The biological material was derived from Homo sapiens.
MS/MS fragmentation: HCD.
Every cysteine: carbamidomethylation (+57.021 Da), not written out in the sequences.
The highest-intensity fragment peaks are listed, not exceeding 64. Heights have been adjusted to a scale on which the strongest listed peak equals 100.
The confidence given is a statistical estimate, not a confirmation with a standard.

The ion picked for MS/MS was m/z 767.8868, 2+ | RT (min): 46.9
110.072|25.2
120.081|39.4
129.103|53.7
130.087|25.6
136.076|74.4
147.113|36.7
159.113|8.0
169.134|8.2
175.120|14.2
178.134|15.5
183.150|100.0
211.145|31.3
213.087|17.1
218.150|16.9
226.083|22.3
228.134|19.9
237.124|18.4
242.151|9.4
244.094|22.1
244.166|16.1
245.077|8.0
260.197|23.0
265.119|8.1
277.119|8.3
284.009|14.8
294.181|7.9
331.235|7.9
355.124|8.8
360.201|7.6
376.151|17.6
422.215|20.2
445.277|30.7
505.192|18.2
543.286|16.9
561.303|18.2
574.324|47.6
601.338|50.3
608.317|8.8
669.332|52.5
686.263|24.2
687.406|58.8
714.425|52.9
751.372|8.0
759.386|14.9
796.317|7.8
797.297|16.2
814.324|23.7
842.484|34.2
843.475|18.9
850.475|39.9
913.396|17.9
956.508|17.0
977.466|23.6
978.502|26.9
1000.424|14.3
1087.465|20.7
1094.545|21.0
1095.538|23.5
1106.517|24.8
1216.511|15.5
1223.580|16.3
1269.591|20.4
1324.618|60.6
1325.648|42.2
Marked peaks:
147.113	y1
260.197	y2
331.235	y3
445.277	y4
574.324	y5
687.406	y6
850.475	y7
1094.545	y9
1223.580	y10
1324.618	y11
211.145	b2
129.103	y1-H2O
130.087	y1-NH3
294.181	b3-H2O
183.150	a2
759.386	parent-NH3++
136.076	imm. Y
Rank 1: PITEDEYLENALK
Confidence in the match: confident, 99%
PTMs: none
Formula: C68H107N15O25
Bonds covered: 10 of 12
Neutral mass: 1533.759 Da
Stretches of unproven order: P1-I2, D5-E6